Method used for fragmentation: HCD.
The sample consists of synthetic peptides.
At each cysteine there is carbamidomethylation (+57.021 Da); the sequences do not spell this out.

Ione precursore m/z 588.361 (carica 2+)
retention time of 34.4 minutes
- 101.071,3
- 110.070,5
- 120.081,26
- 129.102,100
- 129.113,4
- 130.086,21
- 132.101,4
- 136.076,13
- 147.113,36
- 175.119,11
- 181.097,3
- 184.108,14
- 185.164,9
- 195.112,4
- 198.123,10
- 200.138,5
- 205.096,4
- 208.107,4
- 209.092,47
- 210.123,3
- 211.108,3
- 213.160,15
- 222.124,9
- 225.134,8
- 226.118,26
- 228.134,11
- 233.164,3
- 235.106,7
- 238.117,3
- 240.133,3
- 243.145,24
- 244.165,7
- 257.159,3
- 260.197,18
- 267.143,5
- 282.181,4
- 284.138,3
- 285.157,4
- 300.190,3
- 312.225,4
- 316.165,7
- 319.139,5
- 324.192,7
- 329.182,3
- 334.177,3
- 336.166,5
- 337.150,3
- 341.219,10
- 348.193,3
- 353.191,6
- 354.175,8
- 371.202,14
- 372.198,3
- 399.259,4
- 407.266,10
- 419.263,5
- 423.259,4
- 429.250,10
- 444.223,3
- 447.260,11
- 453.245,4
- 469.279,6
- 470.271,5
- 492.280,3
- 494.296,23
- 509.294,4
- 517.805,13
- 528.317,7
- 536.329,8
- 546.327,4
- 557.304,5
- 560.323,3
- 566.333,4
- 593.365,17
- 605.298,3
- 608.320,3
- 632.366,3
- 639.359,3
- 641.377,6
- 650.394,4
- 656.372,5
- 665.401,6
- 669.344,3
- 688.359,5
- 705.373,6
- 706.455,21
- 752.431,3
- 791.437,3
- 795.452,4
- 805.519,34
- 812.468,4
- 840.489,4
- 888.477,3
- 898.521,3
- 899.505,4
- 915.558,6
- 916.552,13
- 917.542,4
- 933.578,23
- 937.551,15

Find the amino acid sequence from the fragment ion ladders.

A precursor at m/z 588.361 with charge 2+ means a neutral mass of 1174.707 Da.

Reading from the C-terminal end, the y series starts at water plus a proton (19.018):
y1 147.113: +128.095 = K
y2 260.197: +113.084 = L/I
y3 407.266: +147.069 = F
y4 494.296: +87.030 = S
y5 593.365: +99.069 = V
y6 706.455: +113.090 = L/I
y7 805.519: +99.064 = V
y8 933.578: +128.059 = Q
Interval from the last y ion to the full peptide (MH+): 242.14 = a gap consistent with E + L/I, or K + N

b ladder as read from the N-terminus, with a proton (1.007) as the base:
b2 243.145: +242.138 = a gap consistent with E + L/I, or K + N
b3 371.202: +128.057 = Q
b4 470.271: +99.069 = V

These steps get as far as [242.138]QVLVSFLK, leaving the gaps open. Leu and Ile weigh the same, so both are written L.

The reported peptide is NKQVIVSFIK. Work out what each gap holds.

242.138: NK, 242.138 by calculation
Peptide mass: 1174.707 Da (calculated).

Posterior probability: 99%
Peak annotations: 147.113 = y1, 260.197 = y2, 407.266 = y3, 494.296 = y4, 593.365 = y5, 706.455 = y6, 805.519 = y7, 933.578 = y8, 243.145 = b2, 371.202 = b3, 470.271 = b4, 129.102 = y1-H2O, 130.086 = y1-NH3, 916.552 = y8-NH3, 225.134 = b2-H2O, 226.118 = b2-NH3, 353.191 = b3-H2O, 354.175 = b3-NH3, 453.245 = b4-NH3, 566.333 = b5-NH3, 665.401 = b6-NH3, 752.431 = b7-NH3, 898.521 = b8-H2O, 899.505 = b8-NH3, 185.164 = VI-CO internal, 200.138 = QV-CO internal, 213.160 = VI internal, 228.134 = QV internal, 235.106 = SF internal, 257.159 = KQ internal, 282.181 = IVS-H2O internal, 300.190 = IVS internal, 316.165 = VSF-H2O internal, 334.177 = VSF internal, 341.219 = QVI internal, 348.193 = SFI internal, 399.259 = VIVS internal, 447.260 = IVSF internal, 101.071 = immonium Q, 120.081 = immonium F